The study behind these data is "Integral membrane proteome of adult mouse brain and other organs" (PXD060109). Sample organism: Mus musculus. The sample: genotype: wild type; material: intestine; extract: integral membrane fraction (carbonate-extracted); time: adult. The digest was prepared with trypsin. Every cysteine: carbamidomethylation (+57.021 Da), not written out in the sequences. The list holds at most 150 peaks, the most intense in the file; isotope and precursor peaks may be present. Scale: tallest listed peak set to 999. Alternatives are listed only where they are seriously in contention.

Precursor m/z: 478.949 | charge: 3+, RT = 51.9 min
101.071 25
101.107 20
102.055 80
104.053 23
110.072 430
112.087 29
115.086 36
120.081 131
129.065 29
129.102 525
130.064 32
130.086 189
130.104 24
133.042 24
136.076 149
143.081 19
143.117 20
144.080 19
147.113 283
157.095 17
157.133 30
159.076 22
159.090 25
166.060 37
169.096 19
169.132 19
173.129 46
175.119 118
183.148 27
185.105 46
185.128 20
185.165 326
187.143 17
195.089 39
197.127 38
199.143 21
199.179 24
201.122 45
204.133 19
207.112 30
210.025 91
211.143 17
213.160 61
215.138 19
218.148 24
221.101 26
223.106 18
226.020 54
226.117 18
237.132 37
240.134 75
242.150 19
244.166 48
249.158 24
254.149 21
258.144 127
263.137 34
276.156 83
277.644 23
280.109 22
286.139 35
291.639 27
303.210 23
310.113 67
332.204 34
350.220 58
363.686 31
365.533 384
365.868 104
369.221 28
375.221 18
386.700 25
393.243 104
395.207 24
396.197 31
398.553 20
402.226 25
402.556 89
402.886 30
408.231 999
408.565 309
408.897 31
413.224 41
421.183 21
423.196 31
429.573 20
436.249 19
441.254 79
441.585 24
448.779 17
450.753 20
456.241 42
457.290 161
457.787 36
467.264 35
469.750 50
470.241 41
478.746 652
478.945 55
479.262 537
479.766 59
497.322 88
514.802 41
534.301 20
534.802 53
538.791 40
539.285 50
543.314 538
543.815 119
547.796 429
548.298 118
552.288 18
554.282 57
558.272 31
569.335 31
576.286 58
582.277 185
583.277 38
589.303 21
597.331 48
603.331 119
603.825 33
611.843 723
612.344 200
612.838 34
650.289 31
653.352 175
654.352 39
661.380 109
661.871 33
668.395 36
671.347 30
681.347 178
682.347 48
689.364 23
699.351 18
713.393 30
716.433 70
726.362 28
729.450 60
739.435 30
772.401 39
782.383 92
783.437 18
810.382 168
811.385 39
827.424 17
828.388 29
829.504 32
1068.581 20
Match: LVHGDIFRPPRK
Match confidence: confident, 99%
PTMs: none
Molecular formula: C66H107N21O15
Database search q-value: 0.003
Protein match: Transmembrane 9 superfamily member 2 (Tm9sf2, P58021)
Location: 349-360
Observed mass: 1433.825 Da
Residues whose order the peaks leave open: I6-R8
Explained peaks:
  147.11 y1
  303.21 y2
  497.32 y4
  457.29 y7(2+)
  514.80 y8(2+)
  543.31 y9(2+)
  611.84 y10(2+)
  408.23 y10(3+)
  661.38 y11(2+)
  441.25 y11(3+)
  213.16 b2
  350.22 b3
  129.10 y1-H2O
  130.09 y1-NH3
  448.78 y7-NH3(2+)
  1068.58 y9-NH3
  534.30 y9-H2O(2+)
  534.80 y9-NH3(2+)
  603.33 y10-NH3(2+)
  332.20 b3-H2O
  185.17 a2
  478.95 precursor(3+)
  286.14 internal-GDI
  310.11 internal-HGD
  423.20 internal-HGDI
  101.11 immonium K
  110.07 immonium H
  112.09 immonium R-NH3
  120.08 immonium F
  130.10 y1-H2O iso1
  408.57 y10(3+) iso1
  408.90 y10(3+) iso2
  441.59 y11(3+) iso1
  543.82 y9(2+) iso1
  612.34 y10(2+) iso1